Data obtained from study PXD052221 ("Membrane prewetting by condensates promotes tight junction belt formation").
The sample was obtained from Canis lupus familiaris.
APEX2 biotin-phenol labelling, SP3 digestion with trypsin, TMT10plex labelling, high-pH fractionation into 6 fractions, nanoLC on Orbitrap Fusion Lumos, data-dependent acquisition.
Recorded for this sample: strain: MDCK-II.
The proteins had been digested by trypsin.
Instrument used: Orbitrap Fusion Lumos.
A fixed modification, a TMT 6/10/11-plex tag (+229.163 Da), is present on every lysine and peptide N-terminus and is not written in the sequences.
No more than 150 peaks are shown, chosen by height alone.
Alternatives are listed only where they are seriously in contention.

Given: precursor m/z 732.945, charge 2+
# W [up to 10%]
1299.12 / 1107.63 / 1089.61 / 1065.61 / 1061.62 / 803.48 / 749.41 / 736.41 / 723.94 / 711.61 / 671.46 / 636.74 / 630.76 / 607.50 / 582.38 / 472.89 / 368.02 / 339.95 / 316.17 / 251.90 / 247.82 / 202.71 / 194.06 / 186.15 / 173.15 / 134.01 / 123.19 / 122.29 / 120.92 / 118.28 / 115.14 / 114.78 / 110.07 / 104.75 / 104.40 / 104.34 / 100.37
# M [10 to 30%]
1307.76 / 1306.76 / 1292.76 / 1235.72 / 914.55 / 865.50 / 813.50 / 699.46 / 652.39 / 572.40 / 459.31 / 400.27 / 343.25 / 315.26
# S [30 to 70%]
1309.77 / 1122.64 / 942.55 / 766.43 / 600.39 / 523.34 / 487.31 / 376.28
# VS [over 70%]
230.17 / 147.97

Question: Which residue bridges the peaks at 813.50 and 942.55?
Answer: It works out to 129.05, which fits glutamate (E) (residue mass 129.04).

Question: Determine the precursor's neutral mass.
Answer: 1463.875 Da, which is the difference m/z − 1.00728 multiplied by 2.

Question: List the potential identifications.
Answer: {"LGSLVNEFK": "confident"}

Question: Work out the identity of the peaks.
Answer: 230.17 whole tag | 315.26 a1 | 343.25 b1 | 376.28 y1 | 400.27 b2 | 459.31 a3 | 487.31 b3 | 523.34 y2 | 572.40 a4 | 582.38 b4-H2O | 600.39 b4 | 652.39 y3 | 671.46 a5 | 699.46 b5 | 723.94 precursor-H2O++ | 749.41 y4-NH3 | 766.43 y4 | 813.50 b6 | 865.50 y5 | 914.55 a7 | 942.55 b7 | 1061.62 a8 | 1065.61 y7 | 1089.61 b8 | 1122.64 y8